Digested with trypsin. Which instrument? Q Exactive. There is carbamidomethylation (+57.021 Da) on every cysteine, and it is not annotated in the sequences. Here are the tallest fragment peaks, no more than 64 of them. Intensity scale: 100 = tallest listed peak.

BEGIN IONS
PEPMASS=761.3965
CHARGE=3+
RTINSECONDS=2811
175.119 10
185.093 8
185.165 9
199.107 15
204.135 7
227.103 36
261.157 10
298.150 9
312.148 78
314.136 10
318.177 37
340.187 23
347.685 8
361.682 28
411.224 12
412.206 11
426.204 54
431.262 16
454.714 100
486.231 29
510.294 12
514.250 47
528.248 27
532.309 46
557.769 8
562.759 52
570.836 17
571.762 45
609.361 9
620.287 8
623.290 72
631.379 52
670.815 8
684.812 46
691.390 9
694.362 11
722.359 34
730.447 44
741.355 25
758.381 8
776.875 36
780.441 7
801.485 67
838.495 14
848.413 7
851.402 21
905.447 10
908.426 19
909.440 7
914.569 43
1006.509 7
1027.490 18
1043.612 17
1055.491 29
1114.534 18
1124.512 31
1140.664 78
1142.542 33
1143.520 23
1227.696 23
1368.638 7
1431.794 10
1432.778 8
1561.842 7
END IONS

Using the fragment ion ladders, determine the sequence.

The precursor is at m/z 761.3965, its charge is 3+, and its neutral mass is 2281.168 Da.

From a start of water plus a proton (19.018), the y ions read from the C-terminal end:
y2 204.135: +185.117 = a gap that fits G + K (order open)
y3 261.157: +57.022 = G
y4 318.177: +57.020 = G
y5 431.262: +113.085 = L/I
y6 532.309: +101.047 = T
y7 631.379: +99.070 = V
y8 730.447: +99.068 = V
y9 801.485: +71.038 = A
y10 914.569: +113.084 = L/I
y11 1043.612: +129.043 = E
y12 1140.664: +97.052 = P
y13 1227.696: +87.032 = S
y15 1431.794: +204.098 = a gap that fits F + G (order open)
Remaining mass between the last y ion and MH+: 850.38 = unidentified residues

The b series goes from the N-terminus, and its starting value is a proton (1.007):
b(n) 486.231: +485.224 = unidentified residues
b(n) 623.290: +137.059 = H
b(n) 722.359: +99.069 = V
b(n) 851.402: +129.043 = E
b(n) 908.426: +57.024 = G
b(n) 1055.491: +147.065 = F

Together the steps give <gap 485.224>HVEGFSPELAVVTLGG<gap 185.117>, with each open stretch written as its mass. L is written for L/I.

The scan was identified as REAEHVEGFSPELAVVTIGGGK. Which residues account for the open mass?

485.224 = REAE (calculated 485.223)
185.117 = GK (calculated 185.116)
Whole peptide: calculated 2281.170 Da, measured 2281.168.

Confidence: 0.99
Ion assignments: 454.71: b8++ | 312.15: b5++ | 1140.66: y12 | 623.29: b5 | 801.49: y9 | 426.20: b7++ | 562.76: b10-H2O++ | 631.38: y7 | 532.31: y6 | 684.81: b12++ | 571.76: b10++ | 730.45: y8 | 914.57: y10 | 318.18: y4 | 776.88: b14++ | 227.10: int PE | 722.36: b6 | 1124.51: b10-H2O | 486.23: b4 | 1055.49: b9 | 361.68: b6++ | 528.25: b9++ | 741.36: b13++ | 340.19: int PEL | 1227.70: y13 | 851.40: b7 | 908.43: b8 | 1027.49: a9 | 570.84: y12++ | 1043.61: y11 | 431.26: y5 | 199.11: int PE-CO | 510.29: int PELAV | 411.22: int PELA | 694.36: a6 | 314.14: int SPE | 1431.79: y15 | 261.16: y3 | 609.36: int PELAVV | 620.29: b11++ | 185.09: int SP | 204.14: y2